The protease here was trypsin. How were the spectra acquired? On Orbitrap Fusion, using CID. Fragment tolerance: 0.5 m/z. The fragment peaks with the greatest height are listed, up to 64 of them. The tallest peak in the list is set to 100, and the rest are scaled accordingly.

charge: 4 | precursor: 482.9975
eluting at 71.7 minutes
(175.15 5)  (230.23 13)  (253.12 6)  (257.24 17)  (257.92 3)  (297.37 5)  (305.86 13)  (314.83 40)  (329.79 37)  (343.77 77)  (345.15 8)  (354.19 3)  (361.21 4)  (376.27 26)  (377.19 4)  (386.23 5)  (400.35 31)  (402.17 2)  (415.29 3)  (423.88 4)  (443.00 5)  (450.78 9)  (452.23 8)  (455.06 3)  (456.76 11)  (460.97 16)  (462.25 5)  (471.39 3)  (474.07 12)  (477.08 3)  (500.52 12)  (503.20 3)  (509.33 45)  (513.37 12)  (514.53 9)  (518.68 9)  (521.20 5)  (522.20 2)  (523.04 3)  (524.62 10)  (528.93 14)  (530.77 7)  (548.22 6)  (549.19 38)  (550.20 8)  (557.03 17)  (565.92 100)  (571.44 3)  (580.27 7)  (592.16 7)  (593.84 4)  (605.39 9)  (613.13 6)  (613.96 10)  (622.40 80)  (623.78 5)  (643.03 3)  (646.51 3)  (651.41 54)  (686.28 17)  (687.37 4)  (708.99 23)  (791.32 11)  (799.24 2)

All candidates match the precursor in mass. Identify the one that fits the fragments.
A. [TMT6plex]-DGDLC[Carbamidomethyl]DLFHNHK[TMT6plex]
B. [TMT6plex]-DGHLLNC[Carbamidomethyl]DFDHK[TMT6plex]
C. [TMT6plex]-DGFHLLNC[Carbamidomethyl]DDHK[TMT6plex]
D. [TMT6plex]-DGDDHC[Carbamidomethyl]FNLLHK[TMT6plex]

C ([TMT6plex]-DGFHLLNC[Carbamidomethyl]DDHK[TMT6plex]).

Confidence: 0.99
Explained peaks: 565.92 y(7)++, 622.40 y(8)++, 343.77 b(4)++, 651.41 b(9)++, 509.33 y(6)++, 314.83 y(3)++, 549.19 b(3)+, 400.35 b(5)++, 376.27 y(1)+, 708.99 b(10)++, 257.24 y(2)++, 686.28 b(4)+, 460.97 y(9)+++, 528.93 y(11)+++, 513.37 y(2)+, 456.76 b(6)++, 518.68 b(11)+++, 345.15 b(1)+, 550.20 b(3)+ 13C, 521.20 a(3)+, 593.84 b(8)++, 377.19 y(1)+ 13C, 687.37 b(4)+ 13C, 402.17 b(2)+